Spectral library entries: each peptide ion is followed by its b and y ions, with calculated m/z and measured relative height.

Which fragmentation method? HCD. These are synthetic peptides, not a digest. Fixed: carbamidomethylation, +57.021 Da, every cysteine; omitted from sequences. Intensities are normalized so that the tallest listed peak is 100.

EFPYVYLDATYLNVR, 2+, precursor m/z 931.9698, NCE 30
175.119	6 = y1
274.187	4 = y2
277.118	16 = b2
374.171	8 = b3
388.230	10 = y3
501.314	10 = y4
537.234	8 = b4
636.303	13 = b5
663.856	1 = y11²⁺
664.378	14 = y5
765.425	19 = y6
793.914	25 = y13²⁺
799.366	4 = b6
836.462	34 = y7
867.448	2 = y14²⁺
912.450	2 = b7
951.489	60 = y8
1027.477	1 = b8
1064.573	50 = y9
1098.514	1 = b9
1227.637	100 = y10
1326.705	33 = y11
1489.769	10 = y12
1586.821	12 = y13

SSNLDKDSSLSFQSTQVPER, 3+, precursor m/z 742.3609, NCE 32
175.071	2 = b2
175.119	18 = y1
289.114	4 = b3
304.162	3 = y2
401.214	96 = y3
500.283	33 = y4
517.225	7 = b5
567.767	4 = b11²⁺
628.341	28 = y5
645.320	4 = b6
705.331	2 = b13²⁺
729.389	38 = y6
748.847	2 = b14²⁺
760.347	10 = b7
816.421	100 = y7
847.379	9 = b8
912.442	3 = y16²⁺
912.934	4 = b17²⁺
934.411	15 = b9
944.480	37 = y8
1047.495	12 = b10
1091.548	12 = y9
1134.527	11 = b11
1178.580	9 = y10
1281.596	7 = b12

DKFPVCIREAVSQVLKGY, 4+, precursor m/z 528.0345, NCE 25
182.081	19 = y1
290.179	11 = y5²⁺
367.198	10 = y3
391.198	8 = b3
397.724	18 = y7²⁺
406.210	13 = b10³⁺
468.243	11 = b12³⁺
480.282	60 = y4
573.647	11 = y15³⁺
579.350	60 = y5
608.811	69 = b10²⁺
658.345	100 = b11²⁺
701.861	25 = b12²⁺
707.409	9 = y6
765.890	56 = b13²⁺
794.441	10 = y7

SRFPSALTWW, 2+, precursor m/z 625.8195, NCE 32
205.097	40 = y1
244.140	5 = b2
380.211	3 = b7²⁺
391.176	24 = y2
430.735	9 = b8²⁺
523.775	1 = b9²⁺
575.294	6 = b5
646.331	23 = b6
759.415	46 = b7
860.462	100 = b8
1046.542	50 = b9

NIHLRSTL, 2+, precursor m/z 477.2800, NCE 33
132.102	5 = y1
228.134	4 = b2
320.182	1 = y3
361.209	2 = b6²⁺
363.716	81 = y6²⁺
365.193	9 = b3
411.733	3 = b7²⁺
420.259	8 = y7²⁺
476.283	15 = y4
478.277	1 = b4
589.367	54 = y5
634.378	1 = b5
726.426	100 = y6
839.510	2 = y7

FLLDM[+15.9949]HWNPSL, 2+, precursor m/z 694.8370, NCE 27
132.102	7 = y1
219.134	5 = y2
261.160	45 = b2
316.187	100 = y3
374.244	4 = b3
430.230	5 = y4
537.247	21 = b8²⁺
564.761	9 = y9²⁺
585.774	5 = b9²⁺
621.303	4 = y10²⁺
629.290	20 = b10²⁺
773.365	7 = b6
900.403	5 = y7
959.444	11 = b7
1015.430	22 = y8
1073.487	96 = b8
1128.514	35 = y9

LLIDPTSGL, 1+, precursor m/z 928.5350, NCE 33
132.102	2 = y1
189.123	5 = y2
227.175	33 = b2
276.155	13 = y3
340.259	3 = b3
377.203	10 = y4
455.286	12 = b4
474.256	100 = y5
552.339	2 = b5
589.283	19 = y6
653.387	2 = b6
702.367	2 = y7
740.419	2 = b7
797.440	3 = b8
815.451	1 = y8

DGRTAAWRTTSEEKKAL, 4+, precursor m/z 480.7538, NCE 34
132.102	71 = y1
203.139	14 = y2
294.689	12 = y5²⁺
331.234	19 = y3
457.733	11 = b8²⁺
459.329	27 = y4
501.242	24 = b5
508.257	12 = b9²⁺
558.781	32 = b10²⁺
572.279	23 = b6
573.292	65 = b15³⁺
596.971	44 = b16³⁺
602.297	57 = b11²⁺
666.818	100 = b12²⁺
710.383	8 = y12²⁺
731.339	33 = b13²⁺
795.387	41 = b14²⁺

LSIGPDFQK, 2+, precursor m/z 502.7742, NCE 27
147.113	9 = y1
201.123	36 = b2
275.171	4 = y2
314.207	1 = b3
317.663	19 = y5²⁺
346.174	4 = y6²⁺
371.229	6 = b4
402.716	32 = y7²⁺
422.240	8 = y3
446.232	4 = y8²⁺
537.267	2 = y4
583.309	1 = b6
634.320	38 = y5
691.341	100 = y6
804.425	43 = y7
891.457	32 = y8

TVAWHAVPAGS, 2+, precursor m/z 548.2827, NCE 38
106.050	65 = y1
163.071	50 = y2
201.123	50 = b2
234.108	11 = y3
272.160	17 = b3
331.161	100 = y4
333.672	8 = b6²⁺
383.206	3 = b7²⁺
458.240	10 = b4
595.299	36 = b5
666.336	91 = b6
765.404	54 = b7
895.442	4 = y9

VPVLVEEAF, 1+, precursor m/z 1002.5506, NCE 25
166.086	1 = y1
197.128	11 = b2
237.123	2 = y2
296.197	15 = b3
366.166	3 = y3
409.281	93 = b4
495.209	3 = y4
508.349	77 = b5
594.277	6 = y5
637.392	62 = b6
707.361	11 = y6
766.435	91 = b7
806.429	1 = y7
837.472	100 = b8
903.482	10 = y8